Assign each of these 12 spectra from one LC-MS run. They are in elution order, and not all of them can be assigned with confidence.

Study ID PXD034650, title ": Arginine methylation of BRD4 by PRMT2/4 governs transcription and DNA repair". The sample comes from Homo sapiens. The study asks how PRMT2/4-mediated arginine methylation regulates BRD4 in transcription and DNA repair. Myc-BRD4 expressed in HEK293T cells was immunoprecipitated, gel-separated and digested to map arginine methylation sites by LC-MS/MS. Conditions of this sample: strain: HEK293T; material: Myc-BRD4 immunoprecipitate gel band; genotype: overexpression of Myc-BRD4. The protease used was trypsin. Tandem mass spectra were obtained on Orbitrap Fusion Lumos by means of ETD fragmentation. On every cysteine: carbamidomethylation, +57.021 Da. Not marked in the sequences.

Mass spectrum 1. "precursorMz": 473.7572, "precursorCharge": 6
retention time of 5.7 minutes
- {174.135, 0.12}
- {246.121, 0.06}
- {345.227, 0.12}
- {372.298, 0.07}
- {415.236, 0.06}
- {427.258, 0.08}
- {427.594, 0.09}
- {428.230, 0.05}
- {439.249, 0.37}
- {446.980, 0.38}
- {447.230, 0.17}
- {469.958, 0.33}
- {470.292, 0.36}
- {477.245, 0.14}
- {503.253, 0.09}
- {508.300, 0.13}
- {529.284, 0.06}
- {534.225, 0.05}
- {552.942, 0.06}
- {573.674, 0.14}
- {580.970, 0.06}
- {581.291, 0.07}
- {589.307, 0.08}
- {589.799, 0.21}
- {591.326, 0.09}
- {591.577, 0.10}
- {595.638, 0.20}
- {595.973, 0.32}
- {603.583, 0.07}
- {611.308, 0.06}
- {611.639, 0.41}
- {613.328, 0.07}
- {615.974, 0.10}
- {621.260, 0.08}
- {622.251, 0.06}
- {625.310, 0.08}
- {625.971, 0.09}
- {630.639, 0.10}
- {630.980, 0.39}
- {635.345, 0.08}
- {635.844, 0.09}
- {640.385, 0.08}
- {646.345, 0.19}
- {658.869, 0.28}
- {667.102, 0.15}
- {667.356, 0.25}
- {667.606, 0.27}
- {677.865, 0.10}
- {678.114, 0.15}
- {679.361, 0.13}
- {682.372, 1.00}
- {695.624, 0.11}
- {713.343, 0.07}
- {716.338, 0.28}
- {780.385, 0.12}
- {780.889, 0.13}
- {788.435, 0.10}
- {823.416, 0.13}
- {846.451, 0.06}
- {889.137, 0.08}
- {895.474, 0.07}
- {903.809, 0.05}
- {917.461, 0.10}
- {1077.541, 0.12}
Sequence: RESSRPVKPPKKDVPDSQQHPAPEK
ID confidence: good, 90%
Fragment assignments: c_1 = 174.135, c_7^2 = 415.236, c_11^3 = 427.258, c_11^3 13C = 427.594, z_4 = 428.230, c_12^3 = 469.958, c_12^3 13C = 470.292, c_4 = 477.245, z_9^2 = 503.253, c_13^3 = 508.300, c_15^3 = 573.674, z_16^3 = 595.638, z_16^3 13C = 595.973, c_11^2 = 640.385, z_13^2 = 716.338, z_14^2 = 780.385, z_14^2 13C = 780.889, z_24^3 = 889.137

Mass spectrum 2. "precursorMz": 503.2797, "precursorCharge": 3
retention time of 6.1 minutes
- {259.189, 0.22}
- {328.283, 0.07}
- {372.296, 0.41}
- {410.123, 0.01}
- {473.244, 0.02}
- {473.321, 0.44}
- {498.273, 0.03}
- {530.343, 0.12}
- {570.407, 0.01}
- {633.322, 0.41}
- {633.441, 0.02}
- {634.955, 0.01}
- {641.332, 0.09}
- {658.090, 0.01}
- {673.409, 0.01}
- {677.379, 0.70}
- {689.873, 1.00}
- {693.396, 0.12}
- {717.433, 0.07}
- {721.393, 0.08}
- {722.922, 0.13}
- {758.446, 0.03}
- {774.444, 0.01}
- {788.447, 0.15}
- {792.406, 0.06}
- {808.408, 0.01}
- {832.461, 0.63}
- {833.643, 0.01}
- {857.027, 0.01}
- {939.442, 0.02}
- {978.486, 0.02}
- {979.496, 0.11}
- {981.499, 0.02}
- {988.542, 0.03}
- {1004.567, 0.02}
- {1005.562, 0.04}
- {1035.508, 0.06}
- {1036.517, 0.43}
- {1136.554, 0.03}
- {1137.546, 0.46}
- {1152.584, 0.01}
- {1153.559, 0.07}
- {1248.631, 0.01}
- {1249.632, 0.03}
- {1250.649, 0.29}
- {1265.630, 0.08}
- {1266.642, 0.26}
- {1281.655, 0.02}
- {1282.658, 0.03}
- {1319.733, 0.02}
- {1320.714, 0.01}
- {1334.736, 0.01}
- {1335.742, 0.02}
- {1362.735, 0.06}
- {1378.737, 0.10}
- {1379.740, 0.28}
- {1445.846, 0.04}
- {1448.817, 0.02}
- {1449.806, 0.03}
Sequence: IIKTPM(ox)DM(ox)GTIKK
ID confidence: firm, 99%
Fragment assignments: z_2 = 259.189, c_3 = 372.296, z_4 = 473.321, z_5 = 530.343, z_11^2 = 633.322, z_6 = 677.379, c_12^2 = 689.873, y_6 = 693.396, c_6 = 717.433, z_7 = 792.406, c_7 = 832.461, z_8 = 939.442, c_8-H = 978.486, c_8 = 979.496, c_9-H = 1035.508, c_9 = 1036.517, c_10-H = 1136.554, y_10 = 1153.559, c_11 = 1250.649, z_11 = 1265.630, z_11+H = 1266.642, y_11 = 1281.655, y_11 13C = 1282.658, c_12 = 1378.737

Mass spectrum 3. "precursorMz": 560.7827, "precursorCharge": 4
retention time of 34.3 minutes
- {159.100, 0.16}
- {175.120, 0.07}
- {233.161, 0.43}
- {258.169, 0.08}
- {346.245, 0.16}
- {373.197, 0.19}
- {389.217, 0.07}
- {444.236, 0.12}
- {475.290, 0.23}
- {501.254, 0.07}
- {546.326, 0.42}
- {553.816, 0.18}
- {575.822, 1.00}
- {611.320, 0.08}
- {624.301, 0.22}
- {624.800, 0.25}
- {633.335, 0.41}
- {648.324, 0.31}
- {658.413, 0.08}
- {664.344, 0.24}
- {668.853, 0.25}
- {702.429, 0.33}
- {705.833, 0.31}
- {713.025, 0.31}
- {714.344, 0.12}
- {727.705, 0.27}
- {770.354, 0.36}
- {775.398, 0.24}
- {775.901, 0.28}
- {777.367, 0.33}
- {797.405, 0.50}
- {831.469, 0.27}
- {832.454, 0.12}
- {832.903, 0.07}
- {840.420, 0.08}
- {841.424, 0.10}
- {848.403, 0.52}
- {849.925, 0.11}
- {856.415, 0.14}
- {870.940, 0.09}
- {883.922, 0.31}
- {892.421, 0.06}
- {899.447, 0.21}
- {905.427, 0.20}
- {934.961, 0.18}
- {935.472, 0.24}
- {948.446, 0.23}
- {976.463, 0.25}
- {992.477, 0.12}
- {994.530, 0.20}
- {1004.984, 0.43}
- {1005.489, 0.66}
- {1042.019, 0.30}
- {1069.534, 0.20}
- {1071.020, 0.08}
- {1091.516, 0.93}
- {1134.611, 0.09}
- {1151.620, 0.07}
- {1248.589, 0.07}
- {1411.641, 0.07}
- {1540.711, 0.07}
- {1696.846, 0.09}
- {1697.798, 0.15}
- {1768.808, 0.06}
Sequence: SKLEAREYRDAQEFGADVR
ID confidence: firm, 99%
Fragment assignments: z_1 = 159.100, y_1 = 175.120, c_2 = 233.161, z_2 = 258.169, c_3 = 346.245, z_3 = 373.197, y_3 = 389.217, z_4 = 444.236, c_4 = 475.290, z_5 = 501.254, c_5 = 546.326, c_9^2 = 575.822, z_11^2 = 624.301, z_11^2 13C = 624.800, c_10^2 = 633.335, z_6 = 648.324, y_6 = 664.344, c_11^2 = 668.853, c_6 = 702.429, z_12^2 = 705.833, z_18^3 = 713.025, z_13^2 = 770.354, z_7 = 777.367, c_13^2 = 797.405, c_7 = 831.469, z_14^2 = 848.403, c_14^2 = 870.940, z_15^2 = 883.922, c_15^2 = 899.447, z_8 = 905.427, c_16^2 = 934.961, z_16^2 = 948.446, z_9 = 976.463, c_17^2 = 992.477, c_8 = 994.530, z_17^2 = 1004.984, z_17^2 13C = 1005.489, c_18^2 = 1042.019, z_13+H = 1540.711

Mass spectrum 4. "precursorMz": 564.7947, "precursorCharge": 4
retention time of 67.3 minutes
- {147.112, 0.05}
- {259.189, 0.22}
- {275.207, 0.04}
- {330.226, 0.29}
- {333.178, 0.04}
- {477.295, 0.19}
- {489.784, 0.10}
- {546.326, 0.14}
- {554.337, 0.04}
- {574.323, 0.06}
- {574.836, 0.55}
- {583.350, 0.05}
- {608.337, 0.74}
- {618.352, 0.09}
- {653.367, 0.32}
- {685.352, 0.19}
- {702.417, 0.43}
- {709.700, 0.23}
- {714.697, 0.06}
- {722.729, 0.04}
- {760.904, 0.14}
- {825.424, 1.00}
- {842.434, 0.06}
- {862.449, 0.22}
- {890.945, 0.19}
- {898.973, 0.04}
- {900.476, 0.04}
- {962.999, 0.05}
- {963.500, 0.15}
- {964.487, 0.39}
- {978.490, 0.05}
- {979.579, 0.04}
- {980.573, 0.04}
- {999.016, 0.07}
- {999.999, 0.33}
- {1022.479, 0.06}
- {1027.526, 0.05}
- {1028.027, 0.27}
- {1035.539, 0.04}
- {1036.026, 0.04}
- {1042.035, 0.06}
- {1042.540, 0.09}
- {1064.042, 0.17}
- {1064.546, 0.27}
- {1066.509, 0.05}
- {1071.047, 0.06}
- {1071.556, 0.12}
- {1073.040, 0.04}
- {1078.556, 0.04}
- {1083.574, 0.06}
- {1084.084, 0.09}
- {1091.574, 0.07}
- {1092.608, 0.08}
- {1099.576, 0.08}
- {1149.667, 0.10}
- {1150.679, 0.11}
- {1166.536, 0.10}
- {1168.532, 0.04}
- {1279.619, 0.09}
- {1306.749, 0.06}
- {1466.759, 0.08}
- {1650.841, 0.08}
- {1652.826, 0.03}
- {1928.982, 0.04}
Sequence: VSEQLKCCSGILKEMFAKK
ID confidence: firm, 99%
Fragment assignments: y_1 = 147.112, z_2 = 259.189, y_2 = 275.207, z_3 = 330.226, c_3 = 333.178, z_4 = 477.295, z_8^2 = 489.784, z_9^2 = 546.326, c_5 = 574.323, z_10^2 = 574.836, z_5 = 608.337, z_11^2 = 618.352, z_17^3 = 685.352, c_6 = 702.417, c_18^3 = 709.700, c_13^2 = 760.904, c_14^2 = 825.424, z_14^2 = 842.434, c_7 = 862.449, c_15^2 = 890.945, z_15^2 = 898.973, z_16^2 = 962.999, c_16^2 = 964.487, c_17^2 = 999.999, c_8 = 1022.479, z_17^2 = 1027.526, c_18^2 = 1064.042, c_18^2 13C = 1064.546, z_18^2 = 1071.047, z_18^2 13C = 1071.556, z_10+H = 1149.667, z_10+H 13C = 1150.679, c_10 = 1166.536, c_11 = 1279.619

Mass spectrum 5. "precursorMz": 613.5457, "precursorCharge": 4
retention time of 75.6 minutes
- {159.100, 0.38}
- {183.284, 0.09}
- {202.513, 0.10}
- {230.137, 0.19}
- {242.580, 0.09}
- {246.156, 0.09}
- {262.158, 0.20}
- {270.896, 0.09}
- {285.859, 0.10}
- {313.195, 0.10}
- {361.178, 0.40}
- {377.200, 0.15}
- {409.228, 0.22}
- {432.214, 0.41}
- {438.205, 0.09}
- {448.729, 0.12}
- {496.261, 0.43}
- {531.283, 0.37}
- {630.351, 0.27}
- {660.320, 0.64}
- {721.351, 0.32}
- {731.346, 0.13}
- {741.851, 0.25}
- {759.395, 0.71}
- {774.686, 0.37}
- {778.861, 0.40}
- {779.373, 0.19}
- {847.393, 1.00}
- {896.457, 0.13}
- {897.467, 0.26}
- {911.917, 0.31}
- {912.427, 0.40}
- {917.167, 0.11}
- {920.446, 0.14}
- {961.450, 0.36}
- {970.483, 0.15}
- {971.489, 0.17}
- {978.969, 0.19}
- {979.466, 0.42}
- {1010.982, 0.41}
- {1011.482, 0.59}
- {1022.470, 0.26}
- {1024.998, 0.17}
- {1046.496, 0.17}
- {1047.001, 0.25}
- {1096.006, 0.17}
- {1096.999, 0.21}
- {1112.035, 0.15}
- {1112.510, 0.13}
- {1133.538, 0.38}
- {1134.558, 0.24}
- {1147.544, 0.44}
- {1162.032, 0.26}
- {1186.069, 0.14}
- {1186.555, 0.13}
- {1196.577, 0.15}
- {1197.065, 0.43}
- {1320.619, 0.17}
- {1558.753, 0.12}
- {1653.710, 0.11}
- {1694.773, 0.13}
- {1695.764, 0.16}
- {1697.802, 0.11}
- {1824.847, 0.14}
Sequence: (ac)-MAAAAVGAGHGAGGPGAASSSGGAREGAR
ID confidence: good, 90%
Fragment assignments: z_1 = 159.100, z_2 = 230.137, y_2 = 246.156, c_10^2 = 448.729, c_9 = 759.395, z_19^2 = 778.861, z_20^2 = 847.393, c_10 = 896.457, z_25^2 = 1024.998, z_27^2 = 1096.006, c_27^2 = 1112.035, c_28^2 = 1147.544, c_21-H = 1694.773, c_21 = 1695.764

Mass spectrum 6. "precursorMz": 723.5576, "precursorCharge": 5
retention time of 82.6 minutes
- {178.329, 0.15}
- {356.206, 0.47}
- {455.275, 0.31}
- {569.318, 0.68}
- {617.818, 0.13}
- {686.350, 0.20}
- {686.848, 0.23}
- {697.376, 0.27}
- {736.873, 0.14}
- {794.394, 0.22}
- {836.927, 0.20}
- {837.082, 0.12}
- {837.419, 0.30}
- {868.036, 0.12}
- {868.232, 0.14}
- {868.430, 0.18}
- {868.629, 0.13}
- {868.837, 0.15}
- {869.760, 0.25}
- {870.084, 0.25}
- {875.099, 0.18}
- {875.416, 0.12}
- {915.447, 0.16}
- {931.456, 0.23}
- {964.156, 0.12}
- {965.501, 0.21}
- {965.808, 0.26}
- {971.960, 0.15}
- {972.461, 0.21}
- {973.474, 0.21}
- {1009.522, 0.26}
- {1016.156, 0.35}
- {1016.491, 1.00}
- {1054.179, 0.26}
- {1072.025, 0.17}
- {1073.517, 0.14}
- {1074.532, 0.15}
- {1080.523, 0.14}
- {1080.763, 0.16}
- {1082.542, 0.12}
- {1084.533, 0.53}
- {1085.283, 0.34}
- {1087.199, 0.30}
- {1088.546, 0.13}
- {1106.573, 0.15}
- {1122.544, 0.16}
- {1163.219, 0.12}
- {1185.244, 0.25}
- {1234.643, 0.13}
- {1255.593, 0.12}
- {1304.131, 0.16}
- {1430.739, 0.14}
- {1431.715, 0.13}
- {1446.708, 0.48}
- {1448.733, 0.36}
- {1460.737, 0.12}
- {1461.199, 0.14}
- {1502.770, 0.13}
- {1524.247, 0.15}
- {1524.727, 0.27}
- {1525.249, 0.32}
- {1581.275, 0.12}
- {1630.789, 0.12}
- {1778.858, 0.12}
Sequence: EAPSPLM(ox)IHSPQMSQFQSLTHQSPPQQNVQPK
ID confidence: good, 85%
Fragment assignments: z_3 = 356.206, z_4 = 455.275, z_5 = 569.318, z_11^2 = 617.818, z_12^2 = 686.350, z_12^2 13C = 686.848, z_6 = 697.376, z_13^2 = 736.873, c_21^3 = 794.394, z_15^2 = 836.927, c_22^3 = 837.082, c_22^3 13C = 837.419, c_17^2 = 971.960, c_17^2 13C = 972.461, c_26^3 = 973.474, c_9 = 1009.522, c_27^3 = 1016.156, c_27^3 13C = 1016.491, c_28^3 = 1054.179, c_19^2 = 1072.025, c_29^3 = 1087.199, z_10 = 1106.573, c_20^2 = 1122.544, z_11 = 1234.643

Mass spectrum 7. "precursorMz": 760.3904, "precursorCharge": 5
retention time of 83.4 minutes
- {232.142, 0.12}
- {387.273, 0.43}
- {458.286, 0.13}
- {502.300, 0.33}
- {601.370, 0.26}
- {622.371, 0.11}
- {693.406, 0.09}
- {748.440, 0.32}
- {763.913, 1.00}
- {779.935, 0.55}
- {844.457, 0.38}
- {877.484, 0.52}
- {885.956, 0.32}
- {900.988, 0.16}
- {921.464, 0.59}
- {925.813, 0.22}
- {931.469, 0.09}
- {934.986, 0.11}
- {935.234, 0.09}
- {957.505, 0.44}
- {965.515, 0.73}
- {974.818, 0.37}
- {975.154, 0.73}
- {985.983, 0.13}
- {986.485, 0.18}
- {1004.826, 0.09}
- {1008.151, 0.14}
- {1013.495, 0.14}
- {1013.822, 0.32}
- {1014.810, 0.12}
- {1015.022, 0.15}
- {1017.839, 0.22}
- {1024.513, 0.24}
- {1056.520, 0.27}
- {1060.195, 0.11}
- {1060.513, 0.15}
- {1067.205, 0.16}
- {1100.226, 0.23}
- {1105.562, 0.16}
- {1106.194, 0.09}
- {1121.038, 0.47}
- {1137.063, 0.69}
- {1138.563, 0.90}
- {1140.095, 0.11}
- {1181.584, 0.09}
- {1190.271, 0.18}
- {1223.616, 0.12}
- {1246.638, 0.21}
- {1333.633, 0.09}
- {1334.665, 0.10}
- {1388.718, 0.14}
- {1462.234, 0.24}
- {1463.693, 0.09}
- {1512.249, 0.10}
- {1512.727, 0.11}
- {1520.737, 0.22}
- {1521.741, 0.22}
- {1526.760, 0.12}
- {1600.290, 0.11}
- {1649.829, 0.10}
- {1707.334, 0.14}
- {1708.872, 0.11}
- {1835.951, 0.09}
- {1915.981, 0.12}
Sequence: KLQDVFEM(ox)RFAKM(ox)PDEPEEPVVAVSSPAVPPPTK
ID confidence: good, 90%
Fragment assignments: z_2 = 232.142, c_3 = 387.273, c_4 = 502.300, c_5 = 601.370, z_6 = 622.371, z_7 = 693.406, c_6 = 748.440, c_12^2 = 763.913, z_16^2 = 779.935, z_17^2 = 844.457, c_7 = 877.484, c_14^2 = 885.956, z_26^3 = 925.813, z_19^2 = 957.505, c_25^3 = 974.818, c_25^3 13C = 975.154, z_20^2 = 1015.022, z_28^3 = 1017.839, c_8 = 1024.513, c_17^2 = 1056.520, c_18^2 = 1121.038, z_22^2 = 1137.063, c_33^3 = 1223.616

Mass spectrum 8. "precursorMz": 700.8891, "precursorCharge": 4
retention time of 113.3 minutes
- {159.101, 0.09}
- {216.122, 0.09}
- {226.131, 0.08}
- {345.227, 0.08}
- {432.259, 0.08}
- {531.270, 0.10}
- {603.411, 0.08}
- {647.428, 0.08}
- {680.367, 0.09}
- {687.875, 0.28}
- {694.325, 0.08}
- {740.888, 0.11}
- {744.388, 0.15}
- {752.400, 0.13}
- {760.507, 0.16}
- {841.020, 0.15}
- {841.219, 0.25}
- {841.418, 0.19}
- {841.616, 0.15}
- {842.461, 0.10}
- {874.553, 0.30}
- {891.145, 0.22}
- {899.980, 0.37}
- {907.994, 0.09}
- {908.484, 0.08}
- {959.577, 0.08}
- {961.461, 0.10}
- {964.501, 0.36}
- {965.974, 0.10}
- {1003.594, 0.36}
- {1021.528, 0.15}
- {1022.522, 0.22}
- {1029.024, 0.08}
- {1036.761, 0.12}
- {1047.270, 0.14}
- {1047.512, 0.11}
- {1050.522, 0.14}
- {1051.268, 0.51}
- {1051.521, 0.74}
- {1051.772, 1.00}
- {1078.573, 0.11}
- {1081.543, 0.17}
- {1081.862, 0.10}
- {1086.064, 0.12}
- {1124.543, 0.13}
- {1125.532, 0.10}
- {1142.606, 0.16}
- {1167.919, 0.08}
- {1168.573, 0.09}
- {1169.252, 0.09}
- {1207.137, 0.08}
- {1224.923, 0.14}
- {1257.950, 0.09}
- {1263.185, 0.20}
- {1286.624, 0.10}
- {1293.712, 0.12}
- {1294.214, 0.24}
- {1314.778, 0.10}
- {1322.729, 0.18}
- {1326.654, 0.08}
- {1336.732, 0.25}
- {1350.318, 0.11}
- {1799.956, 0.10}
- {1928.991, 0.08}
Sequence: LFLQKINELPTEETEIMIVQAKGR
ID confidence: good, 90%
Fragment assignments: z_1 = 159.101, z_2 = 216.122, z_3+H = 345.227, c_5 = 647.428, z_13^2 = 744.388, c_6 = 760.507, c_7 = 874.553, z_23^3 = 891.145, z_16^2 = 899.980, z_17^2 = 964.501, c_8 = 1003.594, z_18^2 = 1021.528, c_22^2 = 1293.712, c_22^2 13C = 1294.214, c_11 = 1314.778, z_16+H = 1799.956, z_17+H = 1928.991

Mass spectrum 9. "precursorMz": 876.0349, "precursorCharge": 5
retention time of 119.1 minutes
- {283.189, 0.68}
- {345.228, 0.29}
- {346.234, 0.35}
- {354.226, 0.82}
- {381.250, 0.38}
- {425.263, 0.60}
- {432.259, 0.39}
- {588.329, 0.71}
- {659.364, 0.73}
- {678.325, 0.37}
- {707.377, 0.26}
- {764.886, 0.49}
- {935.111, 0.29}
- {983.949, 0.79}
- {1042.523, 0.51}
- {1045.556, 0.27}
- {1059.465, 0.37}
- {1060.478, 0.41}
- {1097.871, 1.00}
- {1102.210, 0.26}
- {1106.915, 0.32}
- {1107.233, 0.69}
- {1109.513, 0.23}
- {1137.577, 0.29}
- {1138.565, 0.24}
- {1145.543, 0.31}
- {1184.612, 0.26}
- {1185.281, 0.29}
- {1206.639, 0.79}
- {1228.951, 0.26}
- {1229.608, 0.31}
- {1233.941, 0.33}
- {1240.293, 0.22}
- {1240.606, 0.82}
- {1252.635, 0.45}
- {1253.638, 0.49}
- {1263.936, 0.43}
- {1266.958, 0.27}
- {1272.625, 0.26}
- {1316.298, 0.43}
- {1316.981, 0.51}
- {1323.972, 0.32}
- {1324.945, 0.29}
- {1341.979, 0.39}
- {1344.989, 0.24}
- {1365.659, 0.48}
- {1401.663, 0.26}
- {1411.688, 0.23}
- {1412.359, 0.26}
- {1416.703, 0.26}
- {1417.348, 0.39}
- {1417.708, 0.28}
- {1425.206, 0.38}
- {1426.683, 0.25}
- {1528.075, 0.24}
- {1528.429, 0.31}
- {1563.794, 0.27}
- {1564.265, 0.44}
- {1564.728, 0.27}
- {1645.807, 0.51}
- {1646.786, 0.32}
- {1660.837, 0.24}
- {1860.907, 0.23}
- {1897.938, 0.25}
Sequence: KHAAYAWPFYKPVDVEALGLHDYCDIIKHPM(ox)DMSTIK
ID confidence: fair, 75%
Other possibilities: KHAAYAWPFYKPVDVEALGLHDYCDIIKHPMDM(ox)STIK (speculative, 15%)
The site of the modification is ambiguous.
Fragment assignments (first sequence): c_2 = 283.189, z_3 = 345.228, z_3+H = 346.234, c_3 = 354.226, c_4 = 425.263, z_4 = 432.259, c_5 = 588.329, c_6 = 659.364, z_6 = 678.325, z_12^2 = 707.377, z_13^2 = 764.886, z_16^2 = 983.949, z_27^3 = 1042.523, z_9 = 1059.465, z_9+H = 1060.478, c_28^3 = 1106.915, z_21^2 = 1229.608, c_31^3 = 1233.941, c_10 = 1252.635, c_10 13C = 1253.638, z_32^3 = 1263.936, z_34^3 = 1341.979, c_34^3 = 1344.989, z_35^3 = 1365.659, c_24^2 = 1425.206

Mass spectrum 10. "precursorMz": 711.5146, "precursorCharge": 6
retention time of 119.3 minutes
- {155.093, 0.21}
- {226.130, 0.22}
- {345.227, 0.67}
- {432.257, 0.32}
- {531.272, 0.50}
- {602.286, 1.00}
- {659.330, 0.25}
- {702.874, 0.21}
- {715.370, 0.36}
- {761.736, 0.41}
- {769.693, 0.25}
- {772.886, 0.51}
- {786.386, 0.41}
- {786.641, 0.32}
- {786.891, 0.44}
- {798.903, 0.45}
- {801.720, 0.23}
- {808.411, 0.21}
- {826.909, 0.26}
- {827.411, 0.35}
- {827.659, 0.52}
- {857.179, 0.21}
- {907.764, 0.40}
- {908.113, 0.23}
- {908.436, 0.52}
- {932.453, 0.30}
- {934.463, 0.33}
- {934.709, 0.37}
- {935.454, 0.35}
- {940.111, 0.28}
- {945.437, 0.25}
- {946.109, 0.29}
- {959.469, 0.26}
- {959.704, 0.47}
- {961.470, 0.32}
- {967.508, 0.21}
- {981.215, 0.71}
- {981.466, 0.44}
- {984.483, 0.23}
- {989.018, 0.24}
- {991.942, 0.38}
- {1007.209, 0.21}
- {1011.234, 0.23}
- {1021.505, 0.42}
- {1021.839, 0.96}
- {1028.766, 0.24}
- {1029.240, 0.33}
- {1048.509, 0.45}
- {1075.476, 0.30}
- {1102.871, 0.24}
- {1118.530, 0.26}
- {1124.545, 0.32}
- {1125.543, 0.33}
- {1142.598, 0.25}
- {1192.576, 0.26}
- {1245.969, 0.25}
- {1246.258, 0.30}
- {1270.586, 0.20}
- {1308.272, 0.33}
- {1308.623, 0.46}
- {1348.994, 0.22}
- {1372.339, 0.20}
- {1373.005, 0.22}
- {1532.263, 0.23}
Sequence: HAAYAWPFYKPVDVEALGLHDYCDIIKHPM(ox)DM(ox)STIK
ID confidence: good, 90%
Fragment assignments: c_1 = 155.093, c_2 = 226.130, z_3 = 345.227, z_4 = 432.257, c_5 = 531.272, z_10^2 = 602.286, c_17^3 = 659.330, z_12^2 = 715.370, c_20^3 = 761.736, z_13^2 = 772.886, z_20^3 = 801.720, c_23^3 = 907.764, c_24^3 = 946.109, c_8 = 961.470, z_16^2 = 991.942, c_26^3 = 1021.505, c_26^3 13C = 1021.839, z_9 = 1075.476, c_9 = 1124.545, c_9 13C = 1125.543

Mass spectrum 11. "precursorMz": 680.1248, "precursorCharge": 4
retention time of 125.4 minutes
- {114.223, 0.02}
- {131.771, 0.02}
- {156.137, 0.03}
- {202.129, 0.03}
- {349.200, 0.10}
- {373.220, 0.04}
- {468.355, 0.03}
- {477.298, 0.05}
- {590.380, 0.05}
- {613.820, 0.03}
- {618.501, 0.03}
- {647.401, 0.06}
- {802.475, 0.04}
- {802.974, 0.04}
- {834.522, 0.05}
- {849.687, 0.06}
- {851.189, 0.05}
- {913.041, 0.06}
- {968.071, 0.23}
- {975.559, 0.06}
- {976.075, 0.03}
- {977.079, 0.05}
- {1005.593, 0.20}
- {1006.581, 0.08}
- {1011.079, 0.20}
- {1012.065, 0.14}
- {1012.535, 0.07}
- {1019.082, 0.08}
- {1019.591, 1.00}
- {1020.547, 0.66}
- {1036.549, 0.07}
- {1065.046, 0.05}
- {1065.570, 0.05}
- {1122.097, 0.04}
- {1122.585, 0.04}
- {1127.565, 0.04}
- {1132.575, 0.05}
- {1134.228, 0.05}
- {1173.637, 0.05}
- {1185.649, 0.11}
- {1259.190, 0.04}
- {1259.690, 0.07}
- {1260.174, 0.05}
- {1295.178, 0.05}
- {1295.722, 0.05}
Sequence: LQNELDNVSTLLEEAEKKGIKFAK
ID confidence: good, 90%
Fragment assignments: z_2 = 202.129, z_3 = 349.200, c_3 = 373.220, z_4 = 477.298, z_5 = 590.380, z_6 = 647.401, c_18^2 = 1036.549, z_21^2 = 1173.637, c_21^2 = 1185.649, c_22^2 = 1259.190, c_22^2 13C = 1259.690

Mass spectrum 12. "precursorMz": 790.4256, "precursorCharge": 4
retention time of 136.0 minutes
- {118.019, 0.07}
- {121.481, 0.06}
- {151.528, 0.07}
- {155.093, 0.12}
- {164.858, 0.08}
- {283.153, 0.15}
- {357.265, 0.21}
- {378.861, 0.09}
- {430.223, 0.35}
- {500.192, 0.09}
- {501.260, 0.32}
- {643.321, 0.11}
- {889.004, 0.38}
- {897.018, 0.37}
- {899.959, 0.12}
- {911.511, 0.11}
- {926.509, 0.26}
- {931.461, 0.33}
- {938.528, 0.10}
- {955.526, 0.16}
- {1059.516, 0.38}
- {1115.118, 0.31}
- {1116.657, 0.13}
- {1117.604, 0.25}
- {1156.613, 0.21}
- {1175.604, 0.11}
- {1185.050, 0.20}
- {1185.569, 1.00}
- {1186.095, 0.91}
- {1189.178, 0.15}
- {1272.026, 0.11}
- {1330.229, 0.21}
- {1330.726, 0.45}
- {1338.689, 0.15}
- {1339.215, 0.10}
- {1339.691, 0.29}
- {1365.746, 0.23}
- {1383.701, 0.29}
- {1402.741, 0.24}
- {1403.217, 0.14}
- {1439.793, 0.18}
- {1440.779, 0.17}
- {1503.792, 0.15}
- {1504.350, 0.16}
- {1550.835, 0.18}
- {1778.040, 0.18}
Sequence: HQFAWPFQQPVDAVKLNLPDYYKIIK
ID confidence: good, 90%
Fragment assignments: c_1 = 155.093, c_2 = 283.153, z_3 = 357.265, c_3 = 430.223, c_4 = 501.260, z_15^2 = 889.004, z_7 = 926.509, c_7 = 931.461, z_16^2 = 938.528, c_8 = 1059.516, z_19^2 = 1115.118, c_19^2 = 1117.604, z_22^2 = 1330.229, z_22^2 13C = 1330.726, z_23^2 = 1365.746, c_11 = 1383.701